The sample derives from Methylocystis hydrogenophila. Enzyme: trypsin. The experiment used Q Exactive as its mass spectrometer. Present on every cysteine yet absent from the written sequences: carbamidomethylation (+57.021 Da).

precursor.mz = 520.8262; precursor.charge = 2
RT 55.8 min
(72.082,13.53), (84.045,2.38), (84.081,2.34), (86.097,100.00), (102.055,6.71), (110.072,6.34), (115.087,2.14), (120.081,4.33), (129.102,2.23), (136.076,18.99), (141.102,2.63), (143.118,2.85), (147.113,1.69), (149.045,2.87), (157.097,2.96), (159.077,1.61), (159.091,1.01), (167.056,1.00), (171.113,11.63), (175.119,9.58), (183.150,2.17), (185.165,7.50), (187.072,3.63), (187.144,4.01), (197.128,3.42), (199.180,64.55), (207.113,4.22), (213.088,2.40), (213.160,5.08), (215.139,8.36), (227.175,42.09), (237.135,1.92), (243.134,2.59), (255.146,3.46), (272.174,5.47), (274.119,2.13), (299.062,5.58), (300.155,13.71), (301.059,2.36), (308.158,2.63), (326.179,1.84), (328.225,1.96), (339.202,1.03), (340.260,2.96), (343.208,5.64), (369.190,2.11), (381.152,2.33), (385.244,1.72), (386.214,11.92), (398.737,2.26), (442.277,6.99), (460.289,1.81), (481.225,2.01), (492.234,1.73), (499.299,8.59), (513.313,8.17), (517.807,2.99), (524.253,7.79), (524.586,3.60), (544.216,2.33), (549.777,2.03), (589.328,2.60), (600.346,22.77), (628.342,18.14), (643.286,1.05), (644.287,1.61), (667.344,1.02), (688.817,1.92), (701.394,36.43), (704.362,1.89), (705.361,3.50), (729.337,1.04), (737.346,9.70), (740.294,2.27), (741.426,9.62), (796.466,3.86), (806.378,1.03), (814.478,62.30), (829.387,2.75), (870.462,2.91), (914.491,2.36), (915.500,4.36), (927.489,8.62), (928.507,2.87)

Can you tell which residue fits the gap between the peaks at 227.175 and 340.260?
The residue mass of leucine or isoleucine (L/I) is 113.084, which matches the gap of 113.085.

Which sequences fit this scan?
1. IILTSAVAPR (secure, 99%)

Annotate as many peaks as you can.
{"175.119": "y1", "272.174": "y2", "343.208": "y3", "442.277": "y4", "513.313": "y5", "600.346": "y6", "701.394": "y7", "814.478": "y8", "227.175": "b2", "340.260": "b3", "255.146": "y2-NH3", "326.179": "y3-NH3", "796.466": "y8-H2O", "398.737": "y8-H2O++", "199.180": "a2", "143.118": "int(AV-CO)", "159.077": "int(SA)", "171.113": "int(AV)", "187.144": "int(LT-CO)", "197.128": "int(LT-H2O)", "215.139": "int(LT)", "328.225": "int(ILT)", "339.202": "int(AVAP)", "72.082": "imm. V", "86.097": "imm. L/I"}
Likely interfering peptide: YGDAHVPLDEALTR/3 at m/z 519.59, with y4 460.289, b5 544.216, y5 589.328, b6 643.286, y6 704.362, y8 914.491